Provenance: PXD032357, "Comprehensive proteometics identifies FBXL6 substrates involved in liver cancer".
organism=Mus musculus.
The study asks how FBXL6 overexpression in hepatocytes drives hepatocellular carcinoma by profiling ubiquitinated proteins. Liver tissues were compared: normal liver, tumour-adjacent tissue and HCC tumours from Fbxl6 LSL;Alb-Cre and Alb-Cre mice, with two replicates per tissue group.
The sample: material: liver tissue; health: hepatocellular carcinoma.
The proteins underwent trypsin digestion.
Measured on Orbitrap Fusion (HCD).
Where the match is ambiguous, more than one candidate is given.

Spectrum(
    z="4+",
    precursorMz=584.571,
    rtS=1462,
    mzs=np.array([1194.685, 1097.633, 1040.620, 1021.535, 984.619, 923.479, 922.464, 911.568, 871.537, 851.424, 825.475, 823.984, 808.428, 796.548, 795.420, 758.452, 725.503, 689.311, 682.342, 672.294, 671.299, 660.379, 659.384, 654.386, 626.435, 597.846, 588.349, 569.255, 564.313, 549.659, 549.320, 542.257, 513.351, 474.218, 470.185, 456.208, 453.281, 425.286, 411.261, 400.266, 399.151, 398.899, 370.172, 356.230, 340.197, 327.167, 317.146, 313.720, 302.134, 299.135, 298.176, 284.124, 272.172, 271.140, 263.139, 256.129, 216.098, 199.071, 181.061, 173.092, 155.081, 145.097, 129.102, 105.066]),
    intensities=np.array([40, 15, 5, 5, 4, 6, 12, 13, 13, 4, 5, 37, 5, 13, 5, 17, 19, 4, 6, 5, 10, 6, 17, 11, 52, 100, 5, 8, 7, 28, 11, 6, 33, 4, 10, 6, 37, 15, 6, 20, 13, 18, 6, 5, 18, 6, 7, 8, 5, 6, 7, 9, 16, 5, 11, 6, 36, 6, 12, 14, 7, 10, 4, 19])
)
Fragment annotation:
y2 272.172
y3 400.266
y4 513.351
y5 626.435
y5²⁺ 313.720
y6 725.503
y7 796.548
y8 911.568
y9 1040.620
y10 1097.633
y10²⁺ 549.320
y11 1194.685
y11²⁺ 597.846
y11³⁺ 398.899
y12²⁺ 654.386
y14²⁺ 823.984
y14³⁺ 549.659
b2 216.098
b3 317.146
b7 689.311
b2-NH3 199.071
b3-H2O 299.135
b4-H2O 370.172
b6-H2O 542.257
b7-H2O 671.299
internal-TA-CO 145.097
internal-PG 155.081
internal-TA 173.092
internal-PGE 284.124
internal-TAE 302.134
internal-PK[GG] 340.197
internal-K[GG]I 356.230
internal-PGED 399.151
internal-PK[GG]I 453.281
internal-PGEDA 470.185
internal-PGEDAV 569.255
Likeliest peptide: SQTATAEPK[GG]IPGEDAVLLKPR
Posterior probability: 99%
Modified residues: a diglycine remnant of ubiquitin on K9 | Molecular formula: C101H171N29O34 | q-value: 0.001 | Taxon: Mus musculus